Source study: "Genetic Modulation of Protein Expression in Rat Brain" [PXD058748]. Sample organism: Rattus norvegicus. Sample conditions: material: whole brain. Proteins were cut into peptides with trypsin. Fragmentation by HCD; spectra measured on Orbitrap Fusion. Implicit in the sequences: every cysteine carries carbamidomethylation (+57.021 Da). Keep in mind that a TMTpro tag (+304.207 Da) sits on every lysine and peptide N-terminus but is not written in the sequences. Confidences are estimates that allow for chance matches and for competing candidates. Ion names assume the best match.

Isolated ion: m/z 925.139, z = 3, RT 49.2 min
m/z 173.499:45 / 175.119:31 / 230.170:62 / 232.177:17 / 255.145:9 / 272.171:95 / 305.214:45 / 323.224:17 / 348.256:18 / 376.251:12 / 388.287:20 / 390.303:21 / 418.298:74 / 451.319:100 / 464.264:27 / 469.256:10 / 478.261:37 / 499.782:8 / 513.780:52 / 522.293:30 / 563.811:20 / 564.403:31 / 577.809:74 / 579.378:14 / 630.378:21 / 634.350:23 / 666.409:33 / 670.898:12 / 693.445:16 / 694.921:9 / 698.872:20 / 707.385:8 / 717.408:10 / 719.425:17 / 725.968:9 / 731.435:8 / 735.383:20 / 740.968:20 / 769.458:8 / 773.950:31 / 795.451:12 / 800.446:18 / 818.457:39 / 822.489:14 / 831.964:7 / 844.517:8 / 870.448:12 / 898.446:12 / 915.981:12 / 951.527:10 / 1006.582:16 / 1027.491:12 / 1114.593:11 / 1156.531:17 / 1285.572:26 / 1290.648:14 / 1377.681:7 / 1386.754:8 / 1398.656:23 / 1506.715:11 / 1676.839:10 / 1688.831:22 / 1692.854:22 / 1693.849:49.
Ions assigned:
- 451.319: y(1)
- 579.378: y(2)
- 666.409: y(3)
- 795.451: y(4)
- 1290.648: y(9)
- 1377.681: y(10)
- 1506.715: y(11)
- 418.298: b(1)
- 630.378: b(3)
- 717.408: b(4)
- 818.457: b(5)
- 478.261: b(6)++
- 513.780: b(7)++
- 577.809: b(8)++
- 634.350: b(9)++
- 698.872: b(10)++
- 800.446: b(5)-H2O
- 469.256: b(6)-H2O++
- 390.303: a(1)
- 305.214: cleaved tag
Peptide: IPDSTHAQLESSSSSFESQK, probability 0.99
Modified residues: only the fixed ones | Explained intensity: 42% | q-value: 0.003 | Neutral mass: 2772.395 Da